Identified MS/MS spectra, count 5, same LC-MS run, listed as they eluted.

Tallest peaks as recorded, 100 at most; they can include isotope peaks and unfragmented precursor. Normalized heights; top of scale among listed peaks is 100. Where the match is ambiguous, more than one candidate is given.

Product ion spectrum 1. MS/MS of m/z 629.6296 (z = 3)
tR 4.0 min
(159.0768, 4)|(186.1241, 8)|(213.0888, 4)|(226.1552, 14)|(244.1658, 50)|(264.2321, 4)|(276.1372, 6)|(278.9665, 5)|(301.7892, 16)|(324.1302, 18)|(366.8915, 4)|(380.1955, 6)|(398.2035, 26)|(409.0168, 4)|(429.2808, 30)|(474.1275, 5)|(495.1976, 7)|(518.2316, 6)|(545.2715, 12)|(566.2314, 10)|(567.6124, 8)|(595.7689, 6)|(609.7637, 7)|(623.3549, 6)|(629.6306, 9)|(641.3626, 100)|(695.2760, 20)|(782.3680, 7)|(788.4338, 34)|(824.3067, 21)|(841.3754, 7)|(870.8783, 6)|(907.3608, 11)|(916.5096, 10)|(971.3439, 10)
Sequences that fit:
  ADHGNAEEM(ox)KFPDGKPK (confidence 99%)
PTMs: oxidation on M9
Bond coverage: 11 of 16
Protein: 2,3-bisphosphoglycerate-independent phosphoglycerate mutase (SMACR_03693, A0A8S9A4J1)
Taxon: Sordaria macrospora
Neutral mass: 1885.867 Da
Peak assignments: a2 159.0768 | internal GK 186.1241 | internal PD 213.0888 | y2-H2O 226.1552 | y2 244.1658 | internal M(ox)K 276.1372 | b3 324.1302 | internal PDGK 398.2035 | y4 429.2808 | b5 495.1976 | b6 566.2314 | y6-H2O 623.3549 | precursor+++ 629.6306 | y6 641.3626 | b7 695.2760 | y14++ 782.3680 | y7 788.4338 | b8 824.3067 | b16++ 870.8783 | y8 916.5096 | b9 971.3439

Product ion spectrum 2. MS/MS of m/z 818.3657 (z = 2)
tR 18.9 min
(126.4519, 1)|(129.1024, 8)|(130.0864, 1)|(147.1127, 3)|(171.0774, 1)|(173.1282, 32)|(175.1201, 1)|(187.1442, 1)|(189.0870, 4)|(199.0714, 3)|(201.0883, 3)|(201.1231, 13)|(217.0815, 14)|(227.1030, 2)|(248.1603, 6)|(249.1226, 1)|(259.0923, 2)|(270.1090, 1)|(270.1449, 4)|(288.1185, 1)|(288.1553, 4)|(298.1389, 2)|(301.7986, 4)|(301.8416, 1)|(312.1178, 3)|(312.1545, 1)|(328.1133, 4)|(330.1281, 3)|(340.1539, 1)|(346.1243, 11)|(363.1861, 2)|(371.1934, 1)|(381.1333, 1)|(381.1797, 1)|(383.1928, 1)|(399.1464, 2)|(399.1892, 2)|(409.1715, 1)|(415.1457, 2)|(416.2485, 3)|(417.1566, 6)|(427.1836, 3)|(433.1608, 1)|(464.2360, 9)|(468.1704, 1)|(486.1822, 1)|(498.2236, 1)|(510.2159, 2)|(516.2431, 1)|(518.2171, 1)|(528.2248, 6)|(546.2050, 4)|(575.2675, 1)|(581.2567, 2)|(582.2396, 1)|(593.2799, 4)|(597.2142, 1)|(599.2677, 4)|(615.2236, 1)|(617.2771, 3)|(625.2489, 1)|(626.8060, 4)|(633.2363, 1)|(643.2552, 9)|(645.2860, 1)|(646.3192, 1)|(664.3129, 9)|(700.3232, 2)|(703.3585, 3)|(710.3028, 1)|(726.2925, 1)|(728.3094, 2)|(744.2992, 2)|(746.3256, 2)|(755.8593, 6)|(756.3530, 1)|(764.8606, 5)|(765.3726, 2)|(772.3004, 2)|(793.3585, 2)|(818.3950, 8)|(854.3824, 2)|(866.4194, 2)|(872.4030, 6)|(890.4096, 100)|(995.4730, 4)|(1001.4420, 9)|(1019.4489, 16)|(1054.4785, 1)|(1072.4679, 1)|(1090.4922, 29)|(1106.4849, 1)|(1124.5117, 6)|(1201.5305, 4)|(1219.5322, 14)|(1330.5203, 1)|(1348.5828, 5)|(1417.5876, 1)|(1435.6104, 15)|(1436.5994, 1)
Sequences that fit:
  SISEEAEPEAETDTK (confidence 99%)
PTMs: none
Bond coverage: 13 of 14
Protein: SH3 domain-containing protein (SMACR_02844, A0A8S8ZX41)
Taxon: Sordaria macrospora
Neutral mass: 1634.717 Da
Peak assignments: y1-H2O 129.1024 | y1-NH3 130.0864 | y1 147.1127 | a2 173.1282 | internal SE-CO 189.0870 | internal SE-H2O 199.0714 | internal EA 201.0883 | b2 201.1231 | internal SE 217.0815 | internal EP 227.1030 | y2 248.1603 | internal EE 259.0923 | b3-H2O 270.1449 | b3 288.1553 | internal AEP 298.1389 | internal EEA-H2O 312.1178 | internal SEE-H2O 328.1133 | internal EEA 330.1281 | internal SEE 346.1243 | y3 363.1861 | b4-H2O 399.1892 | internal EAEP 427.1836 | y4 464.2360 | b5-H2O 528.2248 | y5-H2O 575.2675 | y5 593.2799 | b6-H2O 599.2677 | b6 617.2771 | internal PEAETD 643.2552 | y6 664.3129 | b7-H2O 728.3094 | b7 746.3256 | y7 793.3585 | y8-H2O 872.4030 | y8 890.4096 | y9-H2O 1001.4420 | y9 1019.4489 | y10-H2O 1072.4679 | y10 1090.4922 | y11-H2O 1201.5305 | y11 1219.5322 | y12 1348.5828 | y13-H2O 1417.5876 | y13 1435.6104

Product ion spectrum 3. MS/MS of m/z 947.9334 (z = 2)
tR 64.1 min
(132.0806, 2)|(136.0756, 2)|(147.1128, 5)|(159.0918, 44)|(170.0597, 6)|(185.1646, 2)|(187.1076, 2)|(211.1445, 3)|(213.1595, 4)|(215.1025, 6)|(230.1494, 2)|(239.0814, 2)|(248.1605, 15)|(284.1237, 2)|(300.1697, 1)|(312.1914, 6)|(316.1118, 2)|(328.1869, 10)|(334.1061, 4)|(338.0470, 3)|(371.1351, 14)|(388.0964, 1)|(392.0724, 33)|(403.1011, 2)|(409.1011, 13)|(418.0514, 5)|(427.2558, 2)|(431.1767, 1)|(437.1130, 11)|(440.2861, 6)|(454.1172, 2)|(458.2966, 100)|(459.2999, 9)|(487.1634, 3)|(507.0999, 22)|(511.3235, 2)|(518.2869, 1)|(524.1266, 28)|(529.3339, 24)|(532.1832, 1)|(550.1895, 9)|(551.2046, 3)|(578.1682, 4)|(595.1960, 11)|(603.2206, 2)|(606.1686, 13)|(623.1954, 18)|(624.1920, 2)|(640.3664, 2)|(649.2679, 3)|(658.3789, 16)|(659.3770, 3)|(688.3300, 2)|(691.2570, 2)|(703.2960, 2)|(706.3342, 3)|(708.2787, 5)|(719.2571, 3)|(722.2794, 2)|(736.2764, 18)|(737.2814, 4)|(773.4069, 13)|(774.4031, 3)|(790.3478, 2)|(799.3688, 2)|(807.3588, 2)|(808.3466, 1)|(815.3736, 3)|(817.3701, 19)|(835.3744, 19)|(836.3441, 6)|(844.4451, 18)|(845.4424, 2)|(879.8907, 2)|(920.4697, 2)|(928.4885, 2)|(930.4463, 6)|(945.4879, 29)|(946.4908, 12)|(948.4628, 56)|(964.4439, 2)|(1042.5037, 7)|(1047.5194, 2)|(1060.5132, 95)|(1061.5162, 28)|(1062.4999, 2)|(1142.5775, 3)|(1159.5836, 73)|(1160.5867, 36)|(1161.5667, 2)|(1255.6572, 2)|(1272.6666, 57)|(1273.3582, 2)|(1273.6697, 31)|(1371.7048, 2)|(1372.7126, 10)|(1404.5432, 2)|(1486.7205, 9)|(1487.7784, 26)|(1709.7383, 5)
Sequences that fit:
  WC(cys)DVLVDTADEAPLTK (confidence 90%)
PTMs: cysteinylation on C2
Bond coverage: 13 of 15
Protein: Fruit body lectin homologue (tap1, Q50IV4)
Taxon: Sordaria macrospora
Neutral mass: 1893.852 Da
Peak assignments: y1 147.1128 | W immonium 159.0918 | internal VL-CO 185.1646 | internal DV-CO 187.1076 | internal PL 211.1445 | internal VL 213.1595 | internal DV 215.1025 | y2-H2O 230.1494 | y2 248.1605 | internal PLT 312.1914 | internal ADE 316.1118 | internal DVL 328.1869 | internal C(cys)D 338.0470 | b2 409.1011 | internal DVLV 427.2558 | internal C(cys)DV 437.1130 | y4-H2O 440.2861 | y4 458.2966 | y4 13C 459.2999 | y5-H2O 511.3235 | b3 524.1266 | y5 529.3339 | a4 595.1960 | b4 623.1954 | y6-H2O 640.3664 | y6 658.3789 | y6 13C 659.3770 | b5 736.2764 | b5 13C 737.2814 | y7 773.4069 | y7 13C 774.4031 | y8 844.4451 | y8 13C 845.4424 | y9 945.4879 | y9 13C 946.4908 | y10-H2O 1042.5037 | y10 1060.5132 | y10 13C 1061.5162 | y11 1159.5836 | y11 13C 1160.5867 | y12 1272.6666 | y12 13C 1273.6697

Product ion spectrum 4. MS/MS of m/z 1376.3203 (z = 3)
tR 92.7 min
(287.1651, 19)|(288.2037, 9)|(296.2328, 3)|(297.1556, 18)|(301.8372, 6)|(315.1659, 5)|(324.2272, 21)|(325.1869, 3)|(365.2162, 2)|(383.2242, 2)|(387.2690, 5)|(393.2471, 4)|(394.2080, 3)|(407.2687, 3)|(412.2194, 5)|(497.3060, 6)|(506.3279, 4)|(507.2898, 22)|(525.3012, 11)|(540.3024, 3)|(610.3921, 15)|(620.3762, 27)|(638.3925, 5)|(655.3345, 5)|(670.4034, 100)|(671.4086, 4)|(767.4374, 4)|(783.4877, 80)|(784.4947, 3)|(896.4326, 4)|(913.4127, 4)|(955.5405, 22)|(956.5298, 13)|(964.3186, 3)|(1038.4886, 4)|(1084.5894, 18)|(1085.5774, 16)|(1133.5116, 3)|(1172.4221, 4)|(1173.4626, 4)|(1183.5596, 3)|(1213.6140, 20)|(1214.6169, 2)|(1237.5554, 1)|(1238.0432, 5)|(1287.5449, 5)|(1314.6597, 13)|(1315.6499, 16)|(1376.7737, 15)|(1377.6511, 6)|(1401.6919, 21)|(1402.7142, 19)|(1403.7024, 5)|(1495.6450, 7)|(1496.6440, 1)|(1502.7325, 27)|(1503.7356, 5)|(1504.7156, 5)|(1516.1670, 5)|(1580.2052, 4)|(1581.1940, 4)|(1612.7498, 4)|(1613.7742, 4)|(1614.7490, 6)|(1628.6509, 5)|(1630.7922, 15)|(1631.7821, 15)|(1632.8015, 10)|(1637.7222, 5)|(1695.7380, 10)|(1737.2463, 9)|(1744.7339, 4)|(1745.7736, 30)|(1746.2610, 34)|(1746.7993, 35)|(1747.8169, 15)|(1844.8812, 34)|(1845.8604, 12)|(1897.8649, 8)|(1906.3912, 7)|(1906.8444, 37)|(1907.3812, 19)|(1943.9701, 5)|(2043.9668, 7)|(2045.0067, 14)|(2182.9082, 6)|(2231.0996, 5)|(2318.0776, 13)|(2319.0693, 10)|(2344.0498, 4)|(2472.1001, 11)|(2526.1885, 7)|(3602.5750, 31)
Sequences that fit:
  GGSLPLITDDEESTADAHSWTVVDQTSTEEGDIPWVIR (confidence 99%)
PTMs: none
Bond coverage: 21 of 37
Protein: K Homology domain-containing protein (SMACR_06322, A0A8S9A2Y0)
Taxon: Sordaria macrospora
Neutral mass: 4125.939 Da
Peak assignments: y2 288.2037 | b4-H2O 297.1556 | b4 315.1659 | internal LPL 324.2272 | y3 387.2690 | b5-H2O 394.2080 | b5 412.2194 | a6 497.3060 | b6-H2O 507.2898 | b6 525.3012 | internal PLITD 540.3024 | a7 610.3921 | b7-H2O 620.3762 | b7 638.3925 | y5 670.4034 | y5 13C 671.4086 | y6 783.4877 | y6 13C 784.4947 | y8 955.5405 | y9 1084.5894 | y10 1213.6140 | y10 13C 1214.6169 | y11 1314.6597 | y12 1401.6919 | y13 1502.7325 | y13 13C 1503.7356 | y14-NH3 1613.7742 | y14 1630.7922 | y14 13C 1631.7821 | y16 1844.8812 | y34-H2O++ 1897.8649 | y17 1943.9701 | y18 2045.0067 | y19 2231.0996 | y20 2318.0776 | y20 13C 2319.0693 | y22 2526.1885 | y32 3602.5750

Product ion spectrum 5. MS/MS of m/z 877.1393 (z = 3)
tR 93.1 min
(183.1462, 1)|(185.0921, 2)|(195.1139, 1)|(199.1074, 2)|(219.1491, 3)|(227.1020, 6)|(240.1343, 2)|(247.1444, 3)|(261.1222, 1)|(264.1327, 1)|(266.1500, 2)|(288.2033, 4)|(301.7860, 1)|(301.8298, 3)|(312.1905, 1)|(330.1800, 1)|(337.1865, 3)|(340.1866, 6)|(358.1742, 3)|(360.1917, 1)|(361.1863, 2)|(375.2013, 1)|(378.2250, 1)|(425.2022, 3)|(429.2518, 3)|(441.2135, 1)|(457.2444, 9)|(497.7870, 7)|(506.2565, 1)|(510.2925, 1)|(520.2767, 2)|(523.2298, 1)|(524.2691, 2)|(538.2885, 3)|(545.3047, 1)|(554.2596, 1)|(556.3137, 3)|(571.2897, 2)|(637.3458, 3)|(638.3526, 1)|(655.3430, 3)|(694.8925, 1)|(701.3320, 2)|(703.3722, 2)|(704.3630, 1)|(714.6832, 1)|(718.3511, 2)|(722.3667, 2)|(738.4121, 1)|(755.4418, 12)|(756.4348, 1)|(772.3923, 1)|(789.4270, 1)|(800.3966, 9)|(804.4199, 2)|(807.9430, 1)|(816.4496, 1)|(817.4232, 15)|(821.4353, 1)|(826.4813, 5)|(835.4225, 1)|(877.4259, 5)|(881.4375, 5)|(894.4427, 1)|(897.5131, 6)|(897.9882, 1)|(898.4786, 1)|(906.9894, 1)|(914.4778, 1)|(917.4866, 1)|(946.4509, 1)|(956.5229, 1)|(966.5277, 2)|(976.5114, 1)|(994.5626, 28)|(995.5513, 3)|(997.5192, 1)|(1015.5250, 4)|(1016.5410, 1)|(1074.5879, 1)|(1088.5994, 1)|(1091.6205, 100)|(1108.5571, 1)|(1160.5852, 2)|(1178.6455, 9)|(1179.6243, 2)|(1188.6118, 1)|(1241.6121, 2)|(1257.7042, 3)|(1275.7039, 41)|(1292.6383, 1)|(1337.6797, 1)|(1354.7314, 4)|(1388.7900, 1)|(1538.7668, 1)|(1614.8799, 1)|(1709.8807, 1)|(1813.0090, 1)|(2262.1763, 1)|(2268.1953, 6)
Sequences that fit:
  VFNPPYVPTPELPSPPAAPLQELR (confidence 99%)
PTMs: none
Bond coverage: 16 of 23
Protein: Uncharacterized protein (SMACR_00434, A0A8S8ZMK9)
Taxon: Sordaria macrospora
Neutral mass: 2628.396 Da
Peak assignments: internal PS 185.0921 | internal PP 195.1139 | internal PT 199.1074 | a2 219.1491 | internal PE 227.1020 | internal PAA 240.1343 | b2 247.1444 | internal PY 261.1222 | internal PPA 266.1500 | y2 288.2033 | internal PPAA 337.1865 | internal PEL 340.1866 | internal PPY 358.1742 | internal PYV 360.1917 | b3 361.1863 | y6++ 378.2250 | internal PTPE 425.2022 | b4-NH3 441.2135 | internal PPYV 457.2444 | y9++ 497.7870 | internal PELPS 524.2691 | internal PTPEL 538.2885 | y4 545.3047 | internal PPYVPT 655.3430 | y13++ 694.8925 | b6-NH3 701.3320 | b6 718.3511 | y6-NH3 738.4121 | y6 755.4418 | a7 789.4270 | b7-NH3 800.3966 | y15++ 807.9430 | b7 817.4232 | y7 826.4813 | y8 897.5131 | y17-H2O++ 897.9882 | y17-NH3++ 898.4786 | y17++ 906.9894 | b8 914.4778 | y18++ 956.5229 | y9 994.5626 | b9-H2O 997.5192 | b9 1015.5250 | y10-NH3 1074.5879 | y10 1091.6205 | y11 1178.6455 | b11 1241.6121 | y12-H2O 1257.7042 | y12 1275.7039 | b12-NH3 1337.6797 | y13 1388.7900 | b14 1538.7668 | y15 1614.8799 | y17 1813.0090

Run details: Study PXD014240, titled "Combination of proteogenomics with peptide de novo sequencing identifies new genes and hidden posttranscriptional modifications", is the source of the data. The sample is from Sordaria macrospora. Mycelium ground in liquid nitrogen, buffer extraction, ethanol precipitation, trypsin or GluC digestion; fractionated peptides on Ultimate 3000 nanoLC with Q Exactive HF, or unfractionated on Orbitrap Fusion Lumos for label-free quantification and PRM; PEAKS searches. Sample details: strain: R19027 (wild type); genotype: wild type; genome: PRJNA391581; material: mycelium; time: 7 days; medium: BMM liquid medium; method: trypsin digestion, pH 8. Enzymatic digestion was performed using trypsin.